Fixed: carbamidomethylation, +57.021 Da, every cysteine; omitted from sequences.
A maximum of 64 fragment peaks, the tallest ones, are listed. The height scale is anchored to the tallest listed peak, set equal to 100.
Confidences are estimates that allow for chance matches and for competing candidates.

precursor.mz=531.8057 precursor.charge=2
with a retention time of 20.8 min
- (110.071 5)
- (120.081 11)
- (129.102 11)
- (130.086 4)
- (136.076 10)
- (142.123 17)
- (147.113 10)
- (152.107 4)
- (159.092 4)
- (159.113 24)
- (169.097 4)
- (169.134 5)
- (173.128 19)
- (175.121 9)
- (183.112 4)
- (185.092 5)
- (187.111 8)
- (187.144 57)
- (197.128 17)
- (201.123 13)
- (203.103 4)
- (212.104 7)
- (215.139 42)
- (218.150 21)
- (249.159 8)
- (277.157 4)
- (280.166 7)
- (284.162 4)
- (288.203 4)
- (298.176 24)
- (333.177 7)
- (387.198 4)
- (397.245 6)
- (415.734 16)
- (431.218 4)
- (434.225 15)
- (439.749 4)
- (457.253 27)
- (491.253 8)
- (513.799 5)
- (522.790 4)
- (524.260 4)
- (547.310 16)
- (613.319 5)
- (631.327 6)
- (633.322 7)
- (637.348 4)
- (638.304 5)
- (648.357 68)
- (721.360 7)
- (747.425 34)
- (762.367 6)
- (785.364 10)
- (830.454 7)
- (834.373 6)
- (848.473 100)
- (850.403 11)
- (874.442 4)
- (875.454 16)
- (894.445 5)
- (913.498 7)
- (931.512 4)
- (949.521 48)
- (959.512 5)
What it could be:
#1 ITTVTLTDAK | almost certain
PTMs: none
Theoretical neutral mass: 1061.5968 Da
Matched intensity: 62%
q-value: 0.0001
Precursor neutral mass: 1061.597 Da
Peak annotations:
y1-H2O+: 129.102
y1-NH3+: 130.086
y1+: 147.113
int. TT-H2O: 185.092
a2+: 187.144
b2-H2O+: 197.128
y2-NH3+: 201.123
int. TT: 203.103
b2+: 215.139
y2+: 218.150
b3-H2O+: 298.176
y3+: 333.177
b4-H2O+: 397.245
y8-H2O++: 415.734
y4+: 434.225
y5+: 547.310
y6-NH3+: 631.327
y6+: 648.357
y7+: 747.425
y8+: 848.473
y9-H2O+: 931.512
y9+: 949.521

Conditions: Sample organism: Scophthalmus maximus. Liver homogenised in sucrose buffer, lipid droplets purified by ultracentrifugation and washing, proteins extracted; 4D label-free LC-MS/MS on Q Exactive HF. Sample details: material: liver lipid droplets; time: 48 hours post-injection; treatment: PBS injection (control). Proteins were digested with trypsin. Instrument: Q Exactive HF; fragmentation: HCD.